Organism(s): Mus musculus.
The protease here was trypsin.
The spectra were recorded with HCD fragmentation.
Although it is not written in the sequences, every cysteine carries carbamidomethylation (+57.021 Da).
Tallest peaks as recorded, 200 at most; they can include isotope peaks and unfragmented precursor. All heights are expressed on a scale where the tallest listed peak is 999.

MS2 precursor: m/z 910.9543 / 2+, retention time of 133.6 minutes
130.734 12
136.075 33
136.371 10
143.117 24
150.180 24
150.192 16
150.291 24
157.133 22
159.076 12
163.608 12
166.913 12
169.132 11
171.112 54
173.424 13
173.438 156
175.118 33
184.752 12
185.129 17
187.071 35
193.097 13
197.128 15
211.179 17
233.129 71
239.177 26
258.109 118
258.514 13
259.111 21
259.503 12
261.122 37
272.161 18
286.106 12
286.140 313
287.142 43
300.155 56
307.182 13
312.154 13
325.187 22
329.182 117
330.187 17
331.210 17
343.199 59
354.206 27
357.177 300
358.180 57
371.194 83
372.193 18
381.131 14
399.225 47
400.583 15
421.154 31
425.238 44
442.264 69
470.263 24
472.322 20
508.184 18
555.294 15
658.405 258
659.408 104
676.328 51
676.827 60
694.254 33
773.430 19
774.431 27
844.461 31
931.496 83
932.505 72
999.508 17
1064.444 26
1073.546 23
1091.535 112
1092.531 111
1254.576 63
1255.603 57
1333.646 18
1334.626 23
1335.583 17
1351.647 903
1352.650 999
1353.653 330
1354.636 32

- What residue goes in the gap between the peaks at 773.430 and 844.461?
  The residue matching the gap of 71.031 is alanine (A), residue mass 71.037.

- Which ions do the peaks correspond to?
  136.08 -> immonium Y, 143.12 -> a2, 157.13 -> int. AI-CO, 159.08 -> int. SA, 171.11 -> b2, 175.12 -> y1, 185.13 -> int. AI, 187.07 -> int. AD, 233.13 -> int. PY-CO, 258.11 -> int. ADA, 259.11 -> int. ADA isotope, 261.12 -> int. PY, 286.14 -> b3, 287.14 -> b3 isotope, 300.16 -> int. DAI, 329.18 -> a4, 330.19 -> a4 isotope, 357.18 -> b4, 358.18 -> b4 isotope, 371.19 -> int. ADAI, 421.15 -> int. PYC, 442.26 -> a5, 470.26 -> b5, 472.32 -> y4, 508.18 -> int. PYCS, 658.41 -> y5, 659.41 -> y5 isotope, 676.33 -> y11^2+, 676.83 -> y11^2+ isotope, 694.25 -> int. PYCSAD, 773.43 -> y6, 844.46 -> y7, 931.50 -> y8, 932.51 -> y8 isotope, 1091.54 -> y9, 1092.53 -> y9 isotope, 1254.58 -> y10, 1333.65 -> y11-H2O, 1334.63 -> y11-NH3, 1351.65 -> y11, 1352.65 -> y11 isotope, 1353.65 -> y11 2nd isotope

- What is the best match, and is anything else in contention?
  VADAIPYCSADWALLR, almost certain, 99%

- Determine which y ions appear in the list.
  y1, y4, y5, y6, y7, y8, y9, y10 and y11.